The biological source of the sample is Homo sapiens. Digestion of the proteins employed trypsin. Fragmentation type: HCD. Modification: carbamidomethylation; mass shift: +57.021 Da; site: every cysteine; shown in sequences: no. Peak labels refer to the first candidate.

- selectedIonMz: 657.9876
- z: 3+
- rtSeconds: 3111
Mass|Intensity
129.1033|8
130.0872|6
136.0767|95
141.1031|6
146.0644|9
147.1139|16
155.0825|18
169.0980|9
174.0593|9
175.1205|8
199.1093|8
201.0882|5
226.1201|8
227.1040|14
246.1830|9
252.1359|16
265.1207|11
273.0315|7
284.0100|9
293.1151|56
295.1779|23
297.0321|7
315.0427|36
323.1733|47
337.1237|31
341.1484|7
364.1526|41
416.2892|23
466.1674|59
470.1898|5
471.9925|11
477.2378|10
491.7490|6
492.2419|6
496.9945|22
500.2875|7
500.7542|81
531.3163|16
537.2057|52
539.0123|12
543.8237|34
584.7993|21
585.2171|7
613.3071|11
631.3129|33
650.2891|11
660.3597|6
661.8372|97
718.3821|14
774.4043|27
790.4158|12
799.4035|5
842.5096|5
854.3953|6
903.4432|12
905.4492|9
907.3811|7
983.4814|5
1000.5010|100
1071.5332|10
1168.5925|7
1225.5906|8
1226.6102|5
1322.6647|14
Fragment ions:
129.1033 y1-H2O
130.0872 y1-NH3
136.0767 imm. Y
141.1031 int. PA-CO
146.0644 a1
147.1139 y1
155.0825 int. PG
169.0980 int. PA
174.0593 b1
199.1093 int. PE-CO
201.0882 int. EA
226.1201 int. GPA
227.1040 int. PE
246.1830 y2
252.1359 int. PGP
265.1207 int. YE-CO
293.1151 int. YE
323.1733 int. PGPA
337.1237 b2
341.1484 int. PEN
364.1526 int. YEA
416.2892 y4
466.1674 b3
470.1898 int. PENE
477.2378 int. YEAL
491.7490 y9-H2O 2+
492.2419 y9-NH3 2+
500.7542 y9 2+
531.3163 y5
537.2057 b4
584.7993 y11 2+
585.2171 int. PENED
613.3071 y12 2+
650.2891 b5
660.3597 y6
661.8372 y13 2+
718.3821 y14 2+
774.4043 y7
903.4432 y8
983.4814 y9-NH3
1000.5010 y9
1071.5332 y10
1168.5925 y11
1322.6647 y13
Best hit: [Acetyl]-MYEALPGPAPENEDGLVK (prob. 0.99)
Modified residues: acetylation on the N-terminus | Calculated monoisotopic mass: 1970.9295 Da | Intensity explained: 79% | Cleavages seen: 16 of 17 | Order taken from the database: G15-L16